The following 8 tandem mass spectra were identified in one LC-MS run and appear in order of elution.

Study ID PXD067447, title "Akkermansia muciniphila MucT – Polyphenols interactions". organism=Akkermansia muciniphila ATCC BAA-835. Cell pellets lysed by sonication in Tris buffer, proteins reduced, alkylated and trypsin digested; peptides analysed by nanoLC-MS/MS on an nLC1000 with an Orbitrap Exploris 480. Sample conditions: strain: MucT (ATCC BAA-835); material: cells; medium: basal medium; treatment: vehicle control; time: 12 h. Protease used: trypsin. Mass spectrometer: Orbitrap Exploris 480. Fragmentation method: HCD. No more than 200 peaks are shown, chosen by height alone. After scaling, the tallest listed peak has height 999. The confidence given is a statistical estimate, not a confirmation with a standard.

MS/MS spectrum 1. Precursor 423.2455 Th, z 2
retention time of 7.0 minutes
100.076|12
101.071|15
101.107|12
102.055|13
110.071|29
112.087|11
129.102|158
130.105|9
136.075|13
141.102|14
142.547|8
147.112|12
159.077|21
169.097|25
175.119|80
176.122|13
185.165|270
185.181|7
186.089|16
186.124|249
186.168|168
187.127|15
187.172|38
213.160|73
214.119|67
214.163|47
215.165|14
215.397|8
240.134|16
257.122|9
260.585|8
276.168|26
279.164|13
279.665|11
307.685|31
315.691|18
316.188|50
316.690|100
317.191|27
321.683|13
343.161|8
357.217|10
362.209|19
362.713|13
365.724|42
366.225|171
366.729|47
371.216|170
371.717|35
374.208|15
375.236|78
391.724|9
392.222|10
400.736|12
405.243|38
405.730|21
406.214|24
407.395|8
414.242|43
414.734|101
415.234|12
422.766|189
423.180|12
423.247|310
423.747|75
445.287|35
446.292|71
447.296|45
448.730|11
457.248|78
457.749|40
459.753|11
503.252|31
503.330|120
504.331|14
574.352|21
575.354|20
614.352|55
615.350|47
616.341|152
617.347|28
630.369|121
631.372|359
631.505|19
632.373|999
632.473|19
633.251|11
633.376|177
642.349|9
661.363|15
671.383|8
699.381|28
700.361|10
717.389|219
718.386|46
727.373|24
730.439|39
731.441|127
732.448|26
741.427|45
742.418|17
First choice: NVEKVTR, firm
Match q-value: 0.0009
Protein's organism: Akkermansia muciniphila
Fragment annotation: {"101.107": "K immonium", "102.055": "E immonium", "112.087": "R-NH3 immonium", "175.119": "y1", "176.122": "y1 isotope", "186.124": "a2", "187.127": "a2 isotope", "214.119": "b2", "276.168": "y2", "307.685": "y5-H2O++", "316.690": "y5++", "317.191": "y5++ isotope", "343.161": "b3", "357.217": "y6-H2O++", "366.225": "y6++", "366.729": "y6++ isotope", "375.236": "y3", "414.242": "prec-H2O++", "414.734": "prec-NH3++", "415.234": "prec-NH3++ isotope", "423.247": "prec++", "423.747": "prec++ isotope", "503.330": "y4", "504.331": "y4 isotope", "632.373": "y5", "633.376": "y5 isotope", "731.441": "y6", "732.448": "y6 isotope"}

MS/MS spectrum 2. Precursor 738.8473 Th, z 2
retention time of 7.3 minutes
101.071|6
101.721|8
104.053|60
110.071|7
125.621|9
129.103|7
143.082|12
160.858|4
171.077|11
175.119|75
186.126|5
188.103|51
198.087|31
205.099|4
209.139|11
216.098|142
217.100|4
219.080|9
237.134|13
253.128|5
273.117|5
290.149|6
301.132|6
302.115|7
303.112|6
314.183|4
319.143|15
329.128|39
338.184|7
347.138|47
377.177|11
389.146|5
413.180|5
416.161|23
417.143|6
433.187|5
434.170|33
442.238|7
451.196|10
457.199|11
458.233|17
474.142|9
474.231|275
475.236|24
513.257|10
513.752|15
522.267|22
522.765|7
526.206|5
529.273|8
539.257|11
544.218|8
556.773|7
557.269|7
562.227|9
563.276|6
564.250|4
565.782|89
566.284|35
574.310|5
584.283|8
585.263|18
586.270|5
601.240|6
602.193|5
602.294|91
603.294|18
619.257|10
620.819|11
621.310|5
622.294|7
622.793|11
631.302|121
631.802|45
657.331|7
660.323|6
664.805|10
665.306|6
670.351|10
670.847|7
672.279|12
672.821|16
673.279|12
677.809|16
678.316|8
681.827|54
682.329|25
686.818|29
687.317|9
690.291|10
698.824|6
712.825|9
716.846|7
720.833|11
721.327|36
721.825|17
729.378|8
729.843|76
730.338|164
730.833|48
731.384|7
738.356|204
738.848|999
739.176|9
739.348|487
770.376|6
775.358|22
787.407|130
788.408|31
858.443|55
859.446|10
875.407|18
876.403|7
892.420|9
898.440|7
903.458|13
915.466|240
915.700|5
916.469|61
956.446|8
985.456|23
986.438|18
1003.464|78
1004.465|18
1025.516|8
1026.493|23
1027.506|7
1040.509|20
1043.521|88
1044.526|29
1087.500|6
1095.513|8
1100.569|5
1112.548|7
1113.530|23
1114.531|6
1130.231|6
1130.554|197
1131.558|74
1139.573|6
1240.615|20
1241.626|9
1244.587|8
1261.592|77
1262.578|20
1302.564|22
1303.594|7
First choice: NTMSQGAGKQPSDR, firm
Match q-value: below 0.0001
Protein's organism: Akkermansia muciniphila
Fragment annotation: {"101.071": "Q immonium", "104.053": "M immonium", "175.119": "y1", "186.126": "internal GK", "188.103": "a2", "198.087": "b2-H2O", "216.098": "b2", "217.100": "b2 isotope", "219.080": "internal MS", "273.117": "y2-NH3", "290.149": "y2", "314.183": "internal GKQ", "319.143": "a3", "329.128": "b3-H2O", "347.138": "b3", "377.177": "y3", "416.161": "b4-H2O", "417.143": "b4-NH3", "434.170": "b4", "457.199": "y4-NH3", "458.233": "y9++", "474.231": "y4", "475.236": "y4 isotope", "513.257": "y10-H2O++", "513.752": "y10-NH3++", "522.267": "y10++", "522.765": "y10++ isotope", "544.218": "b5-H2O", "556.773": "y11-H2O++", "562.227": "b5", "565.782": "y11++", "566.284": "y11++ isotope", "584.283": "y5-H2O", "585.263": "y5-NH3", "586.270": "y5-NH3 isotope", "601.240": "b6-H2O", "602.294": "y5", "603.294": "y5 isotope", "619.257": "b6", "622.294": "y12-H2O++", "622.793": "y12-NH3++", "631.302": "y12++", "631.802": "y12++ isotope", "672.279": "b7-H2O", "672.821": "y13-H2O++", "681.827": "y13++", "682.329": "y13++ isotope", "690.291": "b7", "729.843": "prec-H2O++", "730.338": "prec-NH3++", "738.848": "prec++", "739.348": "prec++ isotope", "770.376": "y7-NH3", "787.407": "y7", "788.408": "y7 isotope", "858.443": "y8", "859.446": "y8 isotope", "875.407": "b9", "876.403": "b9 isotope", "898.440": "y9-NH3", "915.466": "y9", "916.469": "y9 isotope", "985.456": "b10-H2O", "986.438": "b10-NH3", "1003.464": "b10", "1004.465": "b10 isotope", "1025.516": "y10-H2O", "1026.493": "y10-NH3", "1043.521": "y10", "1044.526": "y10 isotope", "1112.548": "y11-H2O", "1113.530": "y11-NH3", "1114.531": "y11-NH3 isotope", "1130.554": "y11", "1131.558": "y11 isotope", "1261.592": "y12", "1302.564": "b13"}

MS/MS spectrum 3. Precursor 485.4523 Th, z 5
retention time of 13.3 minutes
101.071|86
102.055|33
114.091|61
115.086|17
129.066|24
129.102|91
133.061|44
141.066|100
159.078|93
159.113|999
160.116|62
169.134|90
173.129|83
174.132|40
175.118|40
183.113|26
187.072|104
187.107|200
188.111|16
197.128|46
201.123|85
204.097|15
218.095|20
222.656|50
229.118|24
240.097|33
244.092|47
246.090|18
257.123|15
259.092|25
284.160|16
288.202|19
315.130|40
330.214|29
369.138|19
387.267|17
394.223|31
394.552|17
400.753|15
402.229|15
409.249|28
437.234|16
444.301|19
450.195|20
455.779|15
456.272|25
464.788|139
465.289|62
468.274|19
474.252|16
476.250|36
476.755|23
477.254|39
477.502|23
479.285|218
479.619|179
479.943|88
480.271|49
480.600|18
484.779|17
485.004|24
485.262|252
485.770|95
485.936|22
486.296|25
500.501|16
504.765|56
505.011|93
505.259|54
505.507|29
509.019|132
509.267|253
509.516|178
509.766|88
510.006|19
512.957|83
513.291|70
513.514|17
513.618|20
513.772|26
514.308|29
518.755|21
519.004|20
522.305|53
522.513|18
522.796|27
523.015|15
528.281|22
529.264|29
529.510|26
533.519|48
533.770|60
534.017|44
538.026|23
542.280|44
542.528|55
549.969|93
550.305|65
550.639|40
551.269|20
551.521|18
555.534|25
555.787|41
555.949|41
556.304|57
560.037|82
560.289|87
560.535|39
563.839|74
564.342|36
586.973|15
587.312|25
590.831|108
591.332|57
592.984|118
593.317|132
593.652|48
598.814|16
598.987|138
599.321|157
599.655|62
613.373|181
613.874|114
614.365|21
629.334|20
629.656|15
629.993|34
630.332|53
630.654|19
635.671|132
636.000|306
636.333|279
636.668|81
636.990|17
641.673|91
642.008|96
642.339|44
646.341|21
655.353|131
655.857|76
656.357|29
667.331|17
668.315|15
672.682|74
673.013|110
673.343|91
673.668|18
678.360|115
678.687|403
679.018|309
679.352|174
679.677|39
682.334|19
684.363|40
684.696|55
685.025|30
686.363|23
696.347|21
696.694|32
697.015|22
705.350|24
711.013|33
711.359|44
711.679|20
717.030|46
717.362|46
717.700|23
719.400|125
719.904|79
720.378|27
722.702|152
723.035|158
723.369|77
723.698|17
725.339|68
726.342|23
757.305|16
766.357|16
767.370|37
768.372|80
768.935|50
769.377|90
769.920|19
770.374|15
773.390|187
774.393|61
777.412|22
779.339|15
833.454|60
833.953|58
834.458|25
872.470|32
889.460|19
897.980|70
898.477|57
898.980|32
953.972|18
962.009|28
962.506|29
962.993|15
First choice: SVADQQEEVKEHDQKIDRLR, firm
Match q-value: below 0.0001
Protein's organism: Akkermansia muciniphila
Fragment annotation: {"101.071": "Q immonium", "102.055": "E immonium", "159.113": "a2", "160.116": "a2 isotope", "175.118": "y1", "187.107": "b2", "188.111": "b2 isotope", "222.656": "y3++", "288.202": "y2", "315.130": "internal ADQ", "394.223": "y9+++", "437.234": "y10+++", "444.301": "y3", "455.779": "y7-H2O++", "456.272": "y7-NH3++", "464.788": "y7++", "465.289": "y7++ isotope", "512.957": "y12+++", "513.291": "y12+++ isotope", "522.305": "y8++", "590.831": "y9++", "591.332": "y9++ isotope", "598.987": "y14+++", "599.321": "y14+++ isotope", "599.655": "y14+++ 2nd isotope", "641.673": "y15+++", "642.008": "y15+++ isotope", "642.339": "y15+++ 2nd isotope", "646.341": "y10-H2O++", "655.353": "y10++", "655.857": "y10++ isotope", "656.357": "y10++ 2nd isotope", "684.363": "y16+++", "684.696": "y16+++ isotope", "685.025": "y16+++ 2nd isotope", "719.400": "y11++", "719.904": "y11++ isotope", "722.702": "y17+++", "723.035": "y17+++ isotope", "723.369": "y17+++ 2nd isotope", "723.698": "y17+++ 3rd isotope", "768.935": "y12++", "833.454": "y13++", "833.953": "y13++ isotope", "834.458": "y13++ 2nd isotope", "889.460": "y14-NH3++", "897.980": "y14++", "898.477": "y14++ isotope", "898.980": "y14++ 2nd isotope", "962.009": "y15++", "962.506": "y15++ isotope"}

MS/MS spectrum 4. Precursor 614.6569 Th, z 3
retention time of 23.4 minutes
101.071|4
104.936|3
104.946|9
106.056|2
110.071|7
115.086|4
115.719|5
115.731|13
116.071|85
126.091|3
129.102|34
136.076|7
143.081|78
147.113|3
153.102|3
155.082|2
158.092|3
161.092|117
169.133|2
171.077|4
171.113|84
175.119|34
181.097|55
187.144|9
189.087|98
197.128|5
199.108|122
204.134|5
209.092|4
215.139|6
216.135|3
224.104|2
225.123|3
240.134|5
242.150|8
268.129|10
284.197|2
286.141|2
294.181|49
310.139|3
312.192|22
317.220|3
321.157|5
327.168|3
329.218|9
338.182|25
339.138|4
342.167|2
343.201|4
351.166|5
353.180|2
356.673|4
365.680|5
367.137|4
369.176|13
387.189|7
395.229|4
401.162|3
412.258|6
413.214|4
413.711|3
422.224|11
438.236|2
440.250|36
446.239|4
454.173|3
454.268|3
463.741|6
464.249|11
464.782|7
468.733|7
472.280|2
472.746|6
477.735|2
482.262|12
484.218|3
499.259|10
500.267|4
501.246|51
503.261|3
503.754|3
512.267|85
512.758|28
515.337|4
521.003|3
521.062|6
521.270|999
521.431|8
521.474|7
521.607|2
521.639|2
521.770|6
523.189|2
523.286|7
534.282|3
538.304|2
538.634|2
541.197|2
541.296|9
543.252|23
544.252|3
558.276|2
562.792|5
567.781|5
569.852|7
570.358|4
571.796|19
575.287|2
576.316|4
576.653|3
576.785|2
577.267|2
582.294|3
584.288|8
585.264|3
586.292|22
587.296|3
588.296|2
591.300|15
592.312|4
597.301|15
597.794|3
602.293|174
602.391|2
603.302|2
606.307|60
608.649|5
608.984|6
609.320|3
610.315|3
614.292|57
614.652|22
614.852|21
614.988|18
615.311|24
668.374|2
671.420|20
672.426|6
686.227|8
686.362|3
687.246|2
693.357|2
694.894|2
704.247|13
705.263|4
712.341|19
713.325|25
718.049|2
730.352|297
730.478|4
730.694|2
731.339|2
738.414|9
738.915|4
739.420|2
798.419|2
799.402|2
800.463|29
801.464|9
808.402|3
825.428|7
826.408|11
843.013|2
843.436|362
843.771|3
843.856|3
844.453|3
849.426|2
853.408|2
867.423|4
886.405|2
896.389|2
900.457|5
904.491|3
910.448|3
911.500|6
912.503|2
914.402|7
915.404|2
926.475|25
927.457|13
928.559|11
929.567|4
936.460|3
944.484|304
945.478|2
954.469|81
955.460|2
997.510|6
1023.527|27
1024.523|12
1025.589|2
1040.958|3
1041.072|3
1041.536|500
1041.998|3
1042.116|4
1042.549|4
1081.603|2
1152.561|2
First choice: DGGHSSYPLKEGVNIIR, good
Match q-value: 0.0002
Protein's organism: Akkermansia muciniphila
Fragment annotation: {"110.071": "H immonium", "136.076": "Y immonium", "158.092": "y1-NH3", "175.119": "y1", "339.138": "a4", "367.137": "b4", "401.162": "b8++", "454.173": "b5", "464.782": "y8++", "515.337": "y4", "523.189": "b6-H2O", "541.197": "b6", "569.852": "y10++", "570.358": "y10++ isotope", "576.316": "y16+++", "576.653": "y16+++ isotope", "577.267": "b11-H2O++", "608.649": "prec-H2O+++", "608.984": "prec-NH3+++", "609.320": "prec-NH3+++ isotope", "614.652": "prec+++", "614.988": "prec+++ isotope", "671.420": "y6", "672.426": "y6 isotope", "694.894": "y12++", "712.341": "b14-H2O++", "738.414": "y13++", "738.915": "y13++ isotope", "739.420": "y13++ 2nd isotope", "798.419": "y14-NH3++", "800.463": "y7", "801.464": "y7 isotope", "825.428": "b16-H2O++", "886.405": "a9", "896.389": "b9-H2O", "914.402": "b9", "915.404": "b9 isotope", "928.559": "y8", "929.567": "y8 isotope"}
Apparently also in the isolation window: STPTLQTYYR [z=2] - b2 189.087, b3 286.141, y2 338.182, b4 387.189, y3 501.246, y4 602.293, y5 730.352, y6 843.436, y7 944.484, y8 1041.536

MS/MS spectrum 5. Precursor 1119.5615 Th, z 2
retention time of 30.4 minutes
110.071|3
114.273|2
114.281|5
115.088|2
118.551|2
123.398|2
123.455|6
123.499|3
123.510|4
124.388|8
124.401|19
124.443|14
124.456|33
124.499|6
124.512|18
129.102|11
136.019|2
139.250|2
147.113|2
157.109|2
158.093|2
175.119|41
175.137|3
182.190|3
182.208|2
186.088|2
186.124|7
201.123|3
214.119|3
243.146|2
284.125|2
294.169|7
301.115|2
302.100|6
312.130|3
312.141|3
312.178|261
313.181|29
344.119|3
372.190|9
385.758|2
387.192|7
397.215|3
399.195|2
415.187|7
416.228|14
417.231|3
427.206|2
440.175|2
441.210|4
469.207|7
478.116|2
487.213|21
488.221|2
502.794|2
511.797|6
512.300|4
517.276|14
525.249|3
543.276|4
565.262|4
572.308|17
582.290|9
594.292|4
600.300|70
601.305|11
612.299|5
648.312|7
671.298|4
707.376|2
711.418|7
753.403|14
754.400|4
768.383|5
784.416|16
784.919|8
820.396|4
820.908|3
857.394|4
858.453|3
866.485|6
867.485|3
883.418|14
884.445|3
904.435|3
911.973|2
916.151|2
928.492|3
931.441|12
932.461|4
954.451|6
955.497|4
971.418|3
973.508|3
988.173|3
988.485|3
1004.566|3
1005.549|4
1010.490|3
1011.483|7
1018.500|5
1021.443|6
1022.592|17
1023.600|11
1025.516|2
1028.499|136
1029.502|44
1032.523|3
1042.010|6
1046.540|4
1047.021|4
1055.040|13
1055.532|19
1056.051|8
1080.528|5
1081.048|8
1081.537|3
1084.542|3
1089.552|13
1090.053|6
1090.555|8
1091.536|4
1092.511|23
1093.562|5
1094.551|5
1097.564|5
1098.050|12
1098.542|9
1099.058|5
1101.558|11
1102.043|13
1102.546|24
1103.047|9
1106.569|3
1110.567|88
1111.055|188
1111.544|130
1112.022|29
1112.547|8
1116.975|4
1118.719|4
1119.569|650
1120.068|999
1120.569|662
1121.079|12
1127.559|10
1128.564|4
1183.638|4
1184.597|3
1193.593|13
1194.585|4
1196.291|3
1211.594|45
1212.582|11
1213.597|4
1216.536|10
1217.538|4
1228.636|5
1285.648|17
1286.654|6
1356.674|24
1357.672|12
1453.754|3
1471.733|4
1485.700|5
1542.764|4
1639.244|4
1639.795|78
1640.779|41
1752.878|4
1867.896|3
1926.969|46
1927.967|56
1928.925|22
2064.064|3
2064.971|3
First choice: EGNLQEWMIDRIPKTDHR, good
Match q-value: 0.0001
Protein's organism: Akkermansia muciniphila
Fragment annotation: {"110.071": "H immonium", "157.109": "y1-H2O", "158.093": "y1-NH3", "175.119": "y1", "294.169": "y2-H2O", "301.115": "b3", "312.178": "y2", "313.181": "y2 isotope", "427.206": "y3", "671.298": "b6", "753.403": "y6", "754.400": "y6 isotope", "784.416": "y12++", "784.919": "y12++ isotope", "857.394": "b7", "866.485": "y7", "867.485": "y7 isotope", "904.435": "y14-NH3++", "1004.566": "y8-H2O", "1005.549": "y8-NH3", "1022.592": "y8", "1023.600": "y8 isotope", "1032.523": "b17++", "1046.540": "y17-NH3++", "1055.040": "y17++", "1110.567": "prec-H2O++", "1111.055": "prec-NH3++", "1119.569": "prec++", "1120.068": "prec++ isotope", "1120.569": "prec++ 2nd isotope", "1121.079": "prec++ 3rd isotope", "1216.536": "b10", "1217.538": "b10 isotope", "1485.700": "b12", "1926.969": "b16", "1927.967": "b16 isotope"}
Apparently also in the isolation window: GKGEDIPADAGTVPPWMTPSGR [z=2] - b2 186.124, b3 243.146, b4 372.190, y4 416.228, b5 487.213, y5 517.276, b6 600.300, y6 648.312, b9 883.418, b10 954.451, b11 1011.483, y9 1028.499, b13 1211.594, y12 1285.648, y13 1356.674, y16 1639.795, y17 1752.878, y18 1867.896, b21 2064.971

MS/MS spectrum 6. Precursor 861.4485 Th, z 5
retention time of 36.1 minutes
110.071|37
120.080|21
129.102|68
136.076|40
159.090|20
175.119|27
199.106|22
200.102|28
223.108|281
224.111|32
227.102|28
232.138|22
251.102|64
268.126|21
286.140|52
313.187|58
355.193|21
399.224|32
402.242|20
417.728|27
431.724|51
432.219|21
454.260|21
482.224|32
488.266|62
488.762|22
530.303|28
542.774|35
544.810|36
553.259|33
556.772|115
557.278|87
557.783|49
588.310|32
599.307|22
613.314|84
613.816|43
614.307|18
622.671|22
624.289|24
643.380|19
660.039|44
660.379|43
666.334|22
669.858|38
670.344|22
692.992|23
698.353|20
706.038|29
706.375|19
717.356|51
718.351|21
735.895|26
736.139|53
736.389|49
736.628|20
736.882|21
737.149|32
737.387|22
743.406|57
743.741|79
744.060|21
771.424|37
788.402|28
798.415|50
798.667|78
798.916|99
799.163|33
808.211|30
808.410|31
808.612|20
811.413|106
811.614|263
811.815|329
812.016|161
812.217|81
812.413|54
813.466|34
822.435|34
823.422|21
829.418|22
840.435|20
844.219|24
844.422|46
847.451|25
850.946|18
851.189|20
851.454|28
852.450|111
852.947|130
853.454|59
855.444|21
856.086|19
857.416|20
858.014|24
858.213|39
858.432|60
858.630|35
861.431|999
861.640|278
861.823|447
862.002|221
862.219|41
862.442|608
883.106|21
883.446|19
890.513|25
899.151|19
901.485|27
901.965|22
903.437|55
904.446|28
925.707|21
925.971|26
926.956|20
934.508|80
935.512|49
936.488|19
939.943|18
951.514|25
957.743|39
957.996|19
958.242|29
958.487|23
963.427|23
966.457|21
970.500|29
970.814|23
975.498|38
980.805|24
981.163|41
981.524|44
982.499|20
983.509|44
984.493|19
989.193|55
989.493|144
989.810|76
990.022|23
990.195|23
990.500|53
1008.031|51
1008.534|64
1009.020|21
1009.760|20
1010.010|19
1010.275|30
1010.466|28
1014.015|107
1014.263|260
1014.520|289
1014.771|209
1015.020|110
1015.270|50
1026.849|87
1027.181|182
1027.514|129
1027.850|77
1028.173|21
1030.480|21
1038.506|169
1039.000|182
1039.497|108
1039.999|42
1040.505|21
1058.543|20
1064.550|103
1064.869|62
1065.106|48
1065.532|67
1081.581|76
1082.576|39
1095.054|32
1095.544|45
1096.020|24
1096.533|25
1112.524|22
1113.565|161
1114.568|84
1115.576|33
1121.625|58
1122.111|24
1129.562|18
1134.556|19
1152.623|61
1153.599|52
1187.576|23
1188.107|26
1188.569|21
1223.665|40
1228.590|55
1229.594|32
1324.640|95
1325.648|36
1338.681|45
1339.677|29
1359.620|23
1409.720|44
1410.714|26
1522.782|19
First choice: SYPEKEIAGHIIGYVGSKGKLPTGPINHMDPLWEQVEGR, good
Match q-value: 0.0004
Protein's organism: Akkermansia muciniphila
Fragment annotation: {"110.071": "H immonium", "136.076": "Y immonium", "159.090": "W immonium", "175.119": "y1", "223.108": "a2", "224.111": "a2 isotope", "232.138": "y2", "251.102": "b2", "286.140": "internal VEG", "556.772": "b10++", "557.278": "b10++ isotope", "557.783": "b10++ 2nd isotope", "588.310": "y5", "613.314": "b11++", "613.816": "b11++ isotope", "669.858": "b12++", "717.356": "y6", "743.406": "b21+++", "743.741": "b21+++ isotope", "829.418": "b15++", "903.437": "y7", "904.446": "y7 isotope", "1026.849": "y28+++", "1027.181": "y28+++ isotope", "1027.514": "y28+++ 2nd isotope", "1027.850": "y28+++ 3rd isotope", "1038.506": "y18++", "1039.000": "y18++ isotope", "1039.497": "y18++ 2nd isotope", "1039.999": "y18++ 3rd isotope", "1064.550": "y29+++", "1095.054": "y19++", "1112.524": "b10", "1113.565": "y9", "1114.568": "y9 isotope", "1115.576": "y9 2nd isotope", "1228.590": "y10", "1229.594": "y10 isotope", "1338.681": "b12", "1339.677": "b12 isotope", "1359.620": "y11"}

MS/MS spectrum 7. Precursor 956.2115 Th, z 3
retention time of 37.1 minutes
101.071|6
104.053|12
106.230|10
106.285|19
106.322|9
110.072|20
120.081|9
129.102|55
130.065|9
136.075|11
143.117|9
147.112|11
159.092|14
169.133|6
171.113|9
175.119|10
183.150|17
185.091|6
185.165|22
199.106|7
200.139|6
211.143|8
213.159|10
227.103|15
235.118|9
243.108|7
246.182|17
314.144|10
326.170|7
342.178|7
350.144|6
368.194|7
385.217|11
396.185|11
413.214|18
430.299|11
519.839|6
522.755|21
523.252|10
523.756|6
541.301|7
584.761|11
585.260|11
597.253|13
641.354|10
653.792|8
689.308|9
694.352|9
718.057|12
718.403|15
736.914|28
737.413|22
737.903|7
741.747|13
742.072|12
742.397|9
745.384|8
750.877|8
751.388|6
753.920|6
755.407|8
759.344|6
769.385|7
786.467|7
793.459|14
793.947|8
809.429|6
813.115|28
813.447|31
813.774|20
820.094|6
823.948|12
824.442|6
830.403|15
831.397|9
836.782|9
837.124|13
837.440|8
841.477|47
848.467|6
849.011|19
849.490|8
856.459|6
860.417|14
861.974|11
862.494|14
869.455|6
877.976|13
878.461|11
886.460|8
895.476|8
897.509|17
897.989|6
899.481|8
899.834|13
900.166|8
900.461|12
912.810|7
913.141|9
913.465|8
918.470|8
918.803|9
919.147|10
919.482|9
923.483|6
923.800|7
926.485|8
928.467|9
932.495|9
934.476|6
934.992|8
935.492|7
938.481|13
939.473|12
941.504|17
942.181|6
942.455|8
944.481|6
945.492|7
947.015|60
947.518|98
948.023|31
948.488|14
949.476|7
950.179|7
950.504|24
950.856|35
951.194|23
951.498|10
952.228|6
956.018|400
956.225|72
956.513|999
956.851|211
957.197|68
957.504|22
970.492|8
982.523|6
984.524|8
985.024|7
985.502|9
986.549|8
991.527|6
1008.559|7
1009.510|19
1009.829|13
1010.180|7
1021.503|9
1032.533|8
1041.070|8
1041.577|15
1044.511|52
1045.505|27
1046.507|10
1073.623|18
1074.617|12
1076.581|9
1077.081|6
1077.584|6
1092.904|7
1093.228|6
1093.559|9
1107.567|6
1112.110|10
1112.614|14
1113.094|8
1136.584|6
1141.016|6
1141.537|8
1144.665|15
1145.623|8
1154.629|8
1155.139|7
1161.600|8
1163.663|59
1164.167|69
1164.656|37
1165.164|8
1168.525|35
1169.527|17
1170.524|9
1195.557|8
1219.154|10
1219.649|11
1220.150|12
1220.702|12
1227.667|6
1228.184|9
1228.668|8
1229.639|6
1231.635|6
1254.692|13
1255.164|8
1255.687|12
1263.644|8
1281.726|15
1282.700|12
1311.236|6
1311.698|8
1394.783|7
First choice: AVNGAKPGSIILVHDIHASTVAAVDAIVK, firm
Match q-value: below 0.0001
Protein's organism: Akkermansia muciniphila
Fragment annotation: {"110.072": "H immonium", "129.102": "y1-H2O", "143.117": "a2", "147.112": "y1", "171.113": "b2", "243.108": "internal NGA", "246.182": "y2", "342.178": "b4", "385.217": "a5", "396.185": "b5-NH3", "413.214": "b5", "430.299": "y4", "541.301": "b6", "641.354": "y13++", "736.914": "b15++", "737.413": "b15++ isotope", "755.407": "y15++", "786.467": "y8", "793.459": "b16++", "823.948": "y16++", "824.442": "y16++ isotope", "861.974": "b17++", "878.461": "b10-NH3", "897.509": "b18++", "932.495": "b19-NH3++", "982.523": "b20-H2O++", "986.549": "y19++", "991.527": "b20++", "1041.070": "b21++", "1041.577": "b21++ isotope", "1073.623": "y11", "1074.617": "y11 isotope", "1076.581": "b22++", "1077.081": "b22++ isotope", "1077.584": "b22++ 2nd isotope", "1112.110": "b23++", "1112.614": "b23++ isotope", "1144.665": "y12", "1163.663": "y23++", "1164.167": "y23++ isotope", "1219.154": "b25++", "1219.649": "b25++ isotope", "1220.150": "b25++ 2nd isotope", "1254.692": "b26++", "1281.726": "y13", "1311.236": "b27++", "1394.783": "y14"}

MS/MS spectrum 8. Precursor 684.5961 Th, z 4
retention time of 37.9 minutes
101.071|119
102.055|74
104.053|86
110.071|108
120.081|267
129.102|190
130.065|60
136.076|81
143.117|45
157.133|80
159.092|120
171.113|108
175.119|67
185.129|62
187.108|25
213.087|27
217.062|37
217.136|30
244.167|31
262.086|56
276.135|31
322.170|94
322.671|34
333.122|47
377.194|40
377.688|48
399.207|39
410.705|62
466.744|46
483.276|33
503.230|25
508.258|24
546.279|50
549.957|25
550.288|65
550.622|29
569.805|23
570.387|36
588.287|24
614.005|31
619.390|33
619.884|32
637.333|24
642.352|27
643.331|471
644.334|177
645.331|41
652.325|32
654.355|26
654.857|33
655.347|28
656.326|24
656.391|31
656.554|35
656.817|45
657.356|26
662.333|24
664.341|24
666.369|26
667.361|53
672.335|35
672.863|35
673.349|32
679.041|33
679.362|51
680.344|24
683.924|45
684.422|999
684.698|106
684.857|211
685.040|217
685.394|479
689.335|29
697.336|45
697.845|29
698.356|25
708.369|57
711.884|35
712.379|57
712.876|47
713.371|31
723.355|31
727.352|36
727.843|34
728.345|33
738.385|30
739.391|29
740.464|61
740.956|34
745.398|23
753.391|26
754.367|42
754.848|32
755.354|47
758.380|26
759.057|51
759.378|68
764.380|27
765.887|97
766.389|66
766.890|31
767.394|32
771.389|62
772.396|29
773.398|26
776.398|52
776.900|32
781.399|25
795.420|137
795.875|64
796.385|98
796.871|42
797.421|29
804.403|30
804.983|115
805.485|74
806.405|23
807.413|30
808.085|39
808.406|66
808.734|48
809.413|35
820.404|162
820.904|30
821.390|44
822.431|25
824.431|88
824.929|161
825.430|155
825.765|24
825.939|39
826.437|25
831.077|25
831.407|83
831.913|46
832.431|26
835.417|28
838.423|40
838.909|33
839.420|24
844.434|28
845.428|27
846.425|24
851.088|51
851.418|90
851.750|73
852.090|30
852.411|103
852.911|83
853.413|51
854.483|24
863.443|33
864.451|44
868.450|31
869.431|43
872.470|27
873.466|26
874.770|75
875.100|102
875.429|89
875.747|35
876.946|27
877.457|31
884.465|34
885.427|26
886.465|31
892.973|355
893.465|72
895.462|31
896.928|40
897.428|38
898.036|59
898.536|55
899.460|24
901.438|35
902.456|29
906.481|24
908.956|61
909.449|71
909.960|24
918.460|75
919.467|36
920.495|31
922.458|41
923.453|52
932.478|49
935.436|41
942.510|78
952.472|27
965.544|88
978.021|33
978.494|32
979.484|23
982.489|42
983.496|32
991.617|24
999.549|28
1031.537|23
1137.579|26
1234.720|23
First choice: IAEFHNRFLVDFANEHGATFMLR, good
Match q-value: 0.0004
Protein's organism: Akkermansia muciniphila
Fragment annotation: {"102.055": "E immonium", "104.053": "M immonium", "110.071": "H immonium", "120.081": "F immonium", "157.133": "a2", "175.119": "y1", "185.129": "b2", "466.744": "y8++", "508.258": "b8++", "588.287": "y10++", "656.326": "y22++++", "667.361": "y5", "680.344": "prec-NH3++++", "697.336": "y12++", "738.385": "y6", "739.391": "y6 isotope", "745.398": "b12++", "754.848": "y13++", "755.354": "y13++ isotope", "759.057": "y19+++", "795.420": "y7", "795.875": "y14-NH3++", "804.403": "y14++", "808.085": "y20+++", "851.088": "y21+++", "851.418": "b7-NH3", "852.411": "y15-NH3++", "852.911": "y15-NH3++ isotope", "853.413": "y15-NH3++ 2nd isotope", "868.450": "b7", "874.770": "y22+++", "875.100": "y22+++ isotope", "875.429": "y22+++ 2nd isotope", "902.456": "b15++", "932.478": "y8"}
Apparently also in the isolation window: M(ox)NAQDELKIRDMEILFQPFHSR [z=4] - b2 262.086, b3 333.122, y4 546.279, y5 643.331, y6 771.389, y7 918.460, y8 1031.537